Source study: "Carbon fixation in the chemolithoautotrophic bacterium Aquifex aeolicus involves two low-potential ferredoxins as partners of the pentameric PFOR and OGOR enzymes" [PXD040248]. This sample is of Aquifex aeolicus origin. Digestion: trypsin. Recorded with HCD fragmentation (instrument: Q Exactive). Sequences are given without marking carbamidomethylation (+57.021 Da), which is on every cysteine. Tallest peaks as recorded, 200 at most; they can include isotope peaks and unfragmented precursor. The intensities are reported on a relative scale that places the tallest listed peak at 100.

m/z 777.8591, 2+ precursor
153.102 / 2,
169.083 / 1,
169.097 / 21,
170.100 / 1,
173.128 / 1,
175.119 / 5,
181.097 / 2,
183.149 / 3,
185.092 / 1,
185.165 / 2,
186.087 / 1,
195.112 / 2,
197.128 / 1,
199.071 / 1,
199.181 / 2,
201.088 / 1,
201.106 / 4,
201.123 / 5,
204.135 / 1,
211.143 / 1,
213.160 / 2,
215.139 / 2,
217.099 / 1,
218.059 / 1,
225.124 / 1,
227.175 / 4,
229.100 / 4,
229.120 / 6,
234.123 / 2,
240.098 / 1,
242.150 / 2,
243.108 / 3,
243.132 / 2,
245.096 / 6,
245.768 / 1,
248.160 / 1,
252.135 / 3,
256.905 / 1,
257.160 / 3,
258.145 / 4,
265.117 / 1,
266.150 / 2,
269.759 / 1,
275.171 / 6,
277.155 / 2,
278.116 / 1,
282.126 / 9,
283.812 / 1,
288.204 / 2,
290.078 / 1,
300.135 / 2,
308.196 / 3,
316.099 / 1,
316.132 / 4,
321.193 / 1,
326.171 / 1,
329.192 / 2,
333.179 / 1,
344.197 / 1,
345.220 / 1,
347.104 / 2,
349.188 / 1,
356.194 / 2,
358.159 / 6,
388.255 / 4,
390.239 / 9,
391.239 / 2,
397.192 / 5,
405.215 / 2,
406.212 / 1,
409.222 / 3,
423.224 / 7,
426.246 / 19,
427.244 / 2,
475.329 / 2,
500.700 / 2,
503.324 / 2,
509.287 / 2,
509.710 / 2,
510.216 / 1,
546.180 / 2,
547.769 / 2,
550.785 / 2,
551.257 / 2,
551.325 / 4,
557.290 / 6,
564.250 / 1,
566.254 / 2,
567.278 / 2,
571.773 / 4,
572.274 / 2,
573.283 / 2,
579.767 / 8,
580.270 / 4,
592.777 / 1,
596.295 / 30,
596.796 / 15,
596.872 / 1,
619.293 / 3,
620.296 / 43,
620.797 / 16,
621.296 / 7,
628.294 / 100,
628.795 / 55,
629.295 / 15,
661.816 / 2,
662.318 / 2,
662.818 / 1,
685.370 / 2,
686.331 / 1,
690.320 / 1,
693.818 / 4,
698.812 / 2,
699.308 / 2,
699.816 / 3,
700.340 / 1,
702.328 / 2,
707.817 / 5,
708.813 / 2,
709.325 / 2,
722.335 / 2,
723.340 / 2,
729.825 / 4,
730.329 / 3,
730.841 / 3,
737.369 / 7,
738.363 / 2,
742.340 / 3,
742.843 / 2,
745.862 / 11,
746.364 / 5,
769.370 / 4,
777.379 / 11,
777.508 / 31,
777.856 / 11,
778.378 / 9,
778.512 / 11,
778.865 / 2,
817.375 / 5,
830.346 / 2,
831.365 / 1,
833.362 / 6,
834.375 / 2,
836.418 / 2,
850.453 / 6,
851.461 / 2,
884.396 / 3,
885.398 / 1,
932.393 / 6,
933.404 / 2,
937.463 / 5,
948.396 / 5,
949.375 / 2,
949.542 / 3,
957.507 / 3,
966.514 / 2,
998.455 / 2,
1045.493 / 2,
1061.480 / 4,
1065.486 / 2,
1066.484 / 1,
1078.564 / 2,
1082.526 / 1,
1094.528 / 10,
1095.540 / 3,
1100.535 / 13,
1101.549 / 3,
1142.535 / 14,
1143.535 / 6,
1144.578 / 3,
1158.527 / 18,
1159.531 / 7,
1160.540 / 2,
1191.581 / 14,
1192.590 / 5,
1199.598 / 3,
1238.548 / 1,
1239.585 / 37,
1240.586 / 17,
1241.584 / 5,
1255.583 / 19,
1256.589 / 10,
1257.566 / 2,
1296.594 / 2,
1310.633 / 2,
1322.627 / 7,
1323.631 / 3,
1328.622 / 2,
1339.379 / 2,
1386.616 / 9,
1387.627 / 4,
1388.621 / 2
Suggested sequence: APMPPIDM(ox)EMPPGR (probable, 85%); alternatively APMPPIDMEM(ox)PPGR (unlikely, 15%)
Modifications: oxidation on M8 | Formula: C66H107N17O20S3 | Theoretical neutral mass: 1553.7040 Da | Cleavages seen: 12 of 13 | Source protein: Ferredoxin oxidoreductase alpha subunit (forA1, O67254) | Location: 224-237 | Protein's organism: Aquifex aeolicus | Neutral mass: 1553.704 Da
Peak annotations under the best match:
b2	169.097
b2 isotope	170.100
y1	175.119
int(PPG)	252.135
b3-H2O	282.126
b3	300.135
int(PPI)	308.196
int(PID)	326.171
y3	329.192
b4	397.192
y4-NH3	409.222
int(PPID)	423.224
y4	426.246
y10-CH4SO++	547.769
y5	557.290
y10++	579.767
y10++ isotope	580.270
y11-CH4SO++	596.295
y11-CH4SO++ isotope	596.796
y11-H2O++	619.293
y11++	628.294
y11++ isotope	628.795
y11++ 2nd isotope	629.295
y12-CH4SO++	661.816
y12-CH4SO++ isotope	662.318
y12-CH4SO++ 2nd isotope	662.818
y6	686.331
y12++	693.818
y13++	742.340
y13++ isotope	742.843
precursor-CH4SO++	745.862
precursor-CH4SO++ isotope	746.364
y7-CH4SO	769.370
precursor++	777.856
y7	833.362
y8-CH4SO	884.396
y8-CH4SO isotope	885.398
y8	948.396
y9	1061.480
y10-CH4SO	1094.528
y10-CH4SO isotope	1095.540
y10	1158.527
y10 isotope	1159.531
y10 2nd isotope	1160.540
y11-CH4SO	1191.581
y11-CH4SO isotope	1192.590
y11-NH3	1238.548
y11	1255.583
y11 isotope	1256.589
y12-CH4SO	1322.627
y12-CH4SO isotope	1323.631
y12	1386.616
y12 isotope	1387.627
y12 2nd isotope	1388.621